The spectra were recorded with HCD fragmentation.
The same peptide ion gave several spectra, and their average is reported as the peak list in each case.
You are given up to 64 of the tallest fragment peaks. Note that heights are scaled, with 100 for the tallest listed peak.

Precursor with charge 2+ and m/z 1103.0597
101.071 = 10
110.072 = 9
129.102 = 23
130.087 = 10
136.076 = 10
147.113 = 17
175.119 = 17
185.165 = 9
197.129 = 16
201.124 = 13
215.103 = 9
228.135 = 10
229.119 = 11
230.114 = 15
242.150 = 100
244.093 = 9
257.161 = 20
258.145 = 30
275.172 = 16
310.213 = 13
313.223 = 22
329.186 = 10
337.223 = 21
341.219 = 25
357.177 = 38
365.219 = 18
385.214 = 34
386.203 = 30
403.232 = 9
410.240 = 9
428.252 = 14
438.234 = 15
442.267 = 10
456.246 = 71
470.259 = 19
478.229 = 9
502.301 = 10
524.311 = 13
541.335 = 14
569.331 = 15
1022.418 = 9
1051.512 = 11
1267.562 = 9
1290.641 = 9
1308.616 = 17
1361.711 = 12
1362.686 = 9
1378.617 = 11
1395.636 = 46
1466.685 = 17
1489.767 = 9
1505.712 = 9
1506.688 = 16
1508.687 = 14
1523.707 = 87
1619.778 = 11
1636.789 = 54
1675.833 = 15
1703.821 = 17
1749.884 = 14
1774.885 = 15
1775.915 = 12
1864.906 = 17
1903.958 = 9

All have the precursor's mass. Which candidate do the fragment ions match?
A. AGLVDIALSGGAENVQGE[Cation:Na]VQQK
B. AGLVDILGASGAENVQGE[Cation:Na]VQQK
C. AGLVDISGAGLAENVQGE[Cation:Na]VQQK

Result: B, AGLVDILGASGAENVQGE[Cation:Na]VQQK.

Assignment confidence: 0.99
Peak labels: b3 (242.150), y15 (1523.707), b5 (456.246), y16 (1636.789), y3-18 (385.214), y2-17 (258.145), y3-17 (386.203), b4 (341.219), y1-18 (129.102), a4 (313.223), y2-18 (257.161), y1 (147.113), b18 (1703.821), y18 (1864.906), y12 (1308.616), y14 (1466.685), y15-17 (1506.688), y2 (275.172), b5-18 (438.234), a18 (1675.833), b6 (569.331), a6 (541.335), a5 (428.252), y17 (1749.884), int DI-28 (201.124), y9 (1051.512), y16-17 (1619.778), int DI (229.119), y13-17 (1378.617), y4 (502.301), int VQ (228.135), int LGAS (329.186), y1-17 (130.087), a2 (101.071), int EN (244.093), y3 (403.232), int VD (215.103)